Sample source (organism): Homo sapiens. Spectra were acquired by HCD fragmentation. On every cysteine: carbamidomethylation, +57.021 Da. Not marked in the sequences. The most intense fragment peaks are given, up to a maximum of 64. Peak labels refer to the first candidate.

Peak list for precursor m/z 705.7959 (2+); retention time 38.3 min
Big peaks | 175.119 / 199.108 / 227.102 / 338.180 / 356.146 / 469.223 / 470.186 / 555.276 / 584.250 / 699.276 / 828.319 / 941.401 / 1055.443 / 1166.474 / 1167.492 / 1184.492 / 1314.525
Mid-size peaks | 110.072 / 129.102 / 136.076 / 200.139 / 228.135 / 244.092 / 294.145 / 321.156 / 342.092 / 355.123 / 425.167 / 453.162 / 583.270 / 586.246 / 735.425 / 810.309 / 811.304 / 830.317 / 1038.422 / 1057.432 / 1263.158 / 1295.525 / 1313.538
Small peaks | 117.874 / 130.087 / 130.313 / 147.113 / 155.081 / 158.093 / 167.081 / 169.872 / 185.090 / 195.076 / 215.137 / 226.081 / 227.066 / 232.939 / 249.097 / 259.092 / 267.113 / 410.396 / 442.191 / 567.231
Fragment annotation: 175.12 = y1 +R, 338.18 = y2 +Y, 469.22 = y3 +M, 584.25 = y4 +D, 699.28 = y5 +D, 828.32 = y6 +E, 941.40 = y7 +L, 1055.44 = y8 +N, 1184.49 = y9 +E, 1313.54 = y10 +E, 227.10 = b2 +PE, 356.15 = b3 +E, 470.19 = b4 +N, 583.27 = b5 +L, 158.09 = y1-NH3, 321.16 = y2-NH3, 567.23 = y4-NH3, 811.30 = y6-NH3, 1038.42 = y8-NH3, 1166.47 = y9-H2O, 1295.53 = y10-H2O, 453.16 = b4-NH3, 810.31 = b7-NH3, 199.11 = a2, 442.19 = a4, 555.28 = a5, 200.14 = internal NL-CO, 226.08 = internal EN-H2O, 228.14 = internal NL, 244.09 = internal EN, 259.09 = internal EE, 136.08 = imm(Y)
Suggested sequence: PEENLEDDMYR
Chance of being right: 99%
Modified residues: none; Theoretical neutral mass: 1409.5769 Da; Matched intensity: 84%; Protein: DNA repair protein complementing XP-A cells (XPA, P23025); Protein positions: 248-258; Organism: Homo sapiens; Neutral mass: 1409.577 Da; Residues the ladder does not order: none